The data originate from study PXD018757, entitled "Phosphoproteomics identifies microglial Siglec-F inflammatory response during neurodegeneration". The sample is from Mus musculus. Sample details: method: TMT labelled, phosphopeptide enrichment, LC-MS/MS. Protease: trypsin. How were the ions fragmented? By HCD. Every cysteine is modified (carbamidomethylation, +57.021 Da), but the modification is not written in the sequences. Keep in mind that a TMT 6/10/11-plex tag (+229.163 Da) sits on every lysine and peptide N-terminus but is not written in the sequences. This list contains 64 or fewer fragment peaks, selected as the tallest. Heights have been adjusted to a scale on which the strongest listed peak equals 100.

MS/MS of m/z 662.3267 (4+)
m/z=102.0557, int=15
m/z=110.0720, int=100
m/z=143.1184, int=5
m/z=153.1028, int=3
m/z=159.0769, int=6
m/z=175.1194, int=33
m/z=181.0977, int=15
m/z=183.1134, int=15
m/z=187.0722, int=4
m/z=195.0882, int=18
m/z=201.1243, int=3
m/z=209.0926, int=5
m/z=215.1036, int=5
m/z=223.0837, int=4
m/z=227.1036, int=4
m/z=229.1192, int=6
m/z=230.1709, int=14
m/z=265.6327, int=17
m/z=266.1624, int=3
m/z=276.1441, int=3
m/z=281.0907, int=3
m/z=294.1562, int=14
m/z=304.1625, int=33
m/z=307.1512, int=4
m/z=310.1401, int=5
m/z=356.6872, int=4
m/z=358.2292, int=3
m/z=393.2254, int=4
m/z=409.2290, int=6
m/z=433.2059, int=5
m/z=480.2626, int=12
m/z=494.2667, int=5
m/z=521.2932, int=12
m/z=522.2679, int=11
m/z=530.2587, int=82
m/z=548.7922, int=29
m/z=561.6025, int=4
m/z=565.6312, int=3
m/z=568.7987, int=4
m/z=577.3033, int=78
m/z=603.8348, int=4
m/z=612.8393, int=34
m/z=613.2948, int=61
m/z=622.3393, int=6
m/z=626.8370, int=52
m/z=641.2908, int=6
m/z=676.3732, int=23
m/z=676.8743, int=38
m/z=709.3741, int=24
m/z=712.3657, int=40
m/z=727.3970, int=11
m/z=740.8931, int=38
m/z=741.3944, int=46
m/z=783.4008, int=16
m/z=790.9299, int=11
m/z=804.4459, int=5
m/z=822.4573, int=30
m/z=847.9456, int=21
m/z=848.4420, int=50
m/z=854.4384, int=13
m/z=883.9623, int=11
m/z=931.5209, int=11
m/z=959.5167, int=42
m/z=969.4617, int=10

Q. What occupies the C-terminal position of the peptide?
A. Arginine (R)

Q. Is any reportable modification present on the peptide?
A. Yes, specifically phosphorylation on T17.

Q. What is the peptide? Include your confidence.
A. QYTSIHHGVVEVDAAVT(+79.97)PEER
Posterior probability: 99%
Alternative assignments: none

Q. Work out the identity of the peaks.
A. 102.06 imm(E) | 110.07 imm(H) | 159.08 internal DA-CO | 175.12 y1 | 183.11 internal SI-H2O | 187.07 internal DA | 195.09 internal HG | 201.12 internal SI | 209.09 internal PE-H2O | 215.10 internal VD | 227.10 internal PE | 229.12 internal VE | 230.17 tag ion | 265.63 y4²⁺ | 281.09 internal VT(+79.97) | 294.16 internal HGV | 304.16 y2 | 307.15 y5-H3PO4²⁺ | 356.69 y6-H3PO4²⁺ | 358.23 b1 | 393.23 internal HGVV | 433.21 y3 | 480.26 b6²⁺ | 494.27 b11³⁺ | 521.29 b2 | 530.26 y4 | 548.79 b7²⁺ | 565.63 b13³⁺ | 577.30 b8²⁺ | 613.29 y5-H3PO4 | 622.34 b3 | 626.84 b9²⁺ | 676.37 b10²⁺ | 676.87 b10²⁺ M+1 | 709.37 b4 | 712.37 y6-H3PO4 | 740.89 b11²⁺ | 741.39 b11²⁺ M+1 | 783.40 y7-H3PO4 | 804.45 b5-H2O | 822.46 b5 | 847.95 b13²⁺ | 854.44 y8-H3PO4 | 931.52 a6 | 959.52 b6 | 969.46 y17²⁺